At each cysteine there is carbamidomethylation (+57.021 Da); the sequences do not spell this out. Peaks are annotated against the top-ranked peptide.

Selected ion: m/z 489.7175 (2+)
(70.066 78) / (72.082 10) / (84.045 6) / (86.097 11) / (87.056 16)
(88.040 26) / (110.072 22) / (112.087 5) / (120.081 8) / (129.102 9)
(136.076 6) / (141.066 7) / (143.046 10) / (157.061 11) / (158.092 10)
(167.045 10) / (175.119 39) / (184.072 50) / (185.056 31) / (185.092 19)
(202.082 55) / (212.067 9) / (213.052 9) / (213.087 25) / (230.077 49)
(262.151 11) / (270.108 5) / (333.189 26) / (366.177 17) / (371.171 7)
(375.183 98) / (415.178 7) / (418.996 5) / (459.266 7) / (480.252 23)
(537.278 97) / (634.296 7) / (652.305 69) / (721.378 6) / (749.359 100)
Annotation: 175.119 is y1 | 262.151 is y2 | 333.189 is y3 | 480.252 is y4 | 537.278 is y5 | 652.305 is y6 | 749.359 is y7 | 375.183 is y7++ | 230.077 is b2 | 158.092 is y1-NH3 | 634.296 is y6-H2O | 366.177 is y7-H2O++ | 212.067 is b2-H2O | 213.052 is b2-NH3 | 87.056 is a1 | 202.082 is a2 | 185.092 is DP-CO internal | 213.087 is DP internal | 270.108 is PDG internal | 70.066 is imm P | 88.040 is imm D | 112.087 is imm R-NH3 | 120.081 is imm F
Candidate: NDPDGFASR, almost certain, 99%
Mods: none; Monoisotopic mass: 977.4203 Da; Precursor mass error: +0.2 ppm; Share of listed intensity explained: 79%; Cleavages seen: 7 of 8; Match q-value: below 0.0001; From protein: Branched-chain amino acid transport system substrate-binding protein (FRAAL3391, Q0RKC3); Organism: Frankia alni; Measured neutral mass: 977.420 Da; Residues whose order the peaks leave open: N1-D2

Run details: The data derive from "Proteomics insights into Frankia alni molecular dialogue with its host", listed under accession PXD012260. The sample was sourced from Frankia alni ACN14a. The sample: strain: ACN14a. The peptides result from digestion with trypsin. Instrument: Q Exactive.